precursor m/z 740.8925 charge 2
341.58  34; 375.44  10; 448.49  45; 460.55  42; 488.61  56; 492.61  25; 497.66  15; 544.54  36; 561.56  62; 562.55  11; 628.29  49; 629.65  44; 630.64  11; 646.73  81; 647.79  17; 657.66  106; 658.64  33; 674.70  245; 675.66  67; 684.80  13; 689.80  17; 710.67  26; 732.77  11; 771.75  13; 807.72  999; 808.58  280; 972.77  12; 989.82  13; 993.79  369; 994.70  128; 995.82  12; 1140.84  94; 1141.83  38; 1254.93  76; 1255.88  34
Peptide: LLNFWPSMFGLR [99%]
PTMs: none | Calculated monoisotopic mass: 1479.7697 Da | Mass error: +0.5 ppm | Bonds covered: 6 of 11 | Precursor neutral mass: 1479.770 Da | Order not shown by the fragments: S7-M8, F9-R12
Explained peaks: 341.58 (b3) | 460.55 (a4) | 488.61 (b4) | 492.61 (y4) | 628.29 (y10++) | 646.73 (a5) | 657.66 (b5-NH3) | 658.64 (b5-NH3 isotope) | 674.70 (b5) | 710.67 (y6) | 771.75 (b6) | 807.72 (y7) | 808.58 (y7 isotope) | 972.77 (b8-NH3) | 989.82 (b8) | 993.79 (y8) | 994.70 (y8 isotope) | 1140.84 (y9) | 1141.83 (y9 isotope) | 1254.93 (y10) | 1255.88 (y10 isotope)

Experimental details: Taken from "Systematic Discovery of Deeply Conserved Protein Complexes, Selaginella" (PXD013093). The specimen is from Selaginella moellendorffii. Sample conditions: run type: fraction series; material: green tissue; extract: native protein extract, size exclusion chromatography; fraction: SEC fraction 26. Digestion protease: trypsin. Acquisition was done on Orbitrap Fusion Lumos. Fragments were measured at unit resolution, so match them within 0.5 m/z.